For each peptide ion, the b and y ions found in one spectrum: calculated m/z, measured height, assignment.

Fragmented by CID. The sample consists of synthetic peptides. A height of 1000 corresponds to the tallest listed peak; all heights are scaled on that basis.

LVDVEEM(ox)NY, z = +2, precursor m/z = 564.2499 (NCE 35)
182.081; 124 (y1)
213.160; 43 (b2)
296.124; 99 (y2)
328.187; 72 (b3)
427.255; 157 (b4)
443.159; 130 (y3)
556.298; 1000 (b5)
572.202; 34 (y4)
685.340; 120 (b6)
701.245; 90 (y5)
800.313; 25 (y6)
832.376; 48 (b7)
915.340; 30 (y7)
946.419; 50 (b8)

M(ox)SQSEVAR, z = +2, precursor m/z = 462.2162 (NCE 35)
175.119; 271 (y1)
235.075; 416 (b2)
246.156; 434 (y2)
345.182; 447 (y6^2)
345.224; 447 (y3)
363.133; 372 (b3)
388.698; 65 (y7^2)
450.165; 551 (b4)
474.267; 316 (y4)
561.299; 1000 (y5)
579.208; 135 (b5)
678.276; 97 (b6)
689.358; 668 (y6)
749.313; 176 (b7)
776.390; 198 (y7)

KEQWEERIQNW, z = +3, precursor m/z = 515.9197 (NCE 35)
205.097; 267 (y1)
258.145; 13 (b2)
286.645; 29 (b4^2)
319.140; 290 (y2)
351.166; 42 (b5^2)
386.203; 30 (b3)
415.688; 52 (b6^2)
423.217; 34 (y6^2)
447.199; 51 (y3)
487.738; 30 (y7^2)
493.738; 135 (b7^2)
550.280; 267 (b8^2)
560.283; 39 (y4)
572.283; 42 (b4)
580.778; 21 (y8^2)
614.309; 924 (b9^2)
671.331; 1000 (b10^2)
701.325; 304 (b5)
709.328; 45 (y10^2)
716.384; 19 (y5)
830.368; 10 (b6)
845.426; 26 (y6)
974.469; 1 (y7)
1099.553; 2 (b8)
1160.548; 1 (y8)

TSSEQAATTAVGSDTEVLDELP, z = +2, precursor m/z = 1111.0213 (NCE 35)
358.197; 33 (y3)
405.162; 6 (b4)
473.224; 8 (y4)
533.220; 25 (b5)
586.308; 28 (y5)
604.257; 45 (b6)
675.294; 105 (b7)
685.377; 14 (y6)
776.342; 117 (b8)
814.419; 10 (y7)
877.390; 140 (b9)
915.467; 90 (y8)
948.427; 246 (b10)
1030.494; 109 (y9)
1047.495; 1000 (b11)
1117.526; 11 (y10)
1174.547; 663 (y11)
1191.549; 114 (b13)
1273.616; 247 (y12)
1306.576; 32 (b14)
1344.653; 177 (y13)
1407.623; 28 (b15)
1445.701; 104 (y14)
1536.666; 90 (b16)
1546.748; 83 (y15)
1617.785; 58 (y16)
1635.734; 133 (b17)
1688.823; 23 (y17)
1748.818; 137 (b18)
1816.881; 13 (y18)
1863.845; 14 (b19)
1945.924; 1 (y19)
1992.888; 75 (b20)